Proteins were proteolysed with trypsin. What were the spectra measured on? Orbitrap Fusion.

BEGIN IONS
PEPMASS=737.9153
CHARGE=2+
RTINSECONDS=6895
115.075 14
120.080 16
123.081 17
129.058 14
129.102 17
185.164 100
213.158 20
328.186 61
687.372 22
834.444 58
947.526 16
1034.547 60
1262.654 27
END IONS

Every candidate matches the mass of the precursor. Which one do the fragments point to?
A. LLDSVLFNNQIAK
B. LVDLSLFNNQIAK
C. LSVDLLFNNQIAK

Answer: B, LVDLSLFNNQIAK. Match counts for b and y ions: 3 for A, 7 for B and 3 for C.

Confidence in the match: high, 99%
Peak annotations:
imm(F)	120.08
y1-H2O	129.10
a2	185.16
b2	213.16
b3	328.19
y6	687.37
y7	834.44
y8	947.53
y9	1034.55
y11	1262.65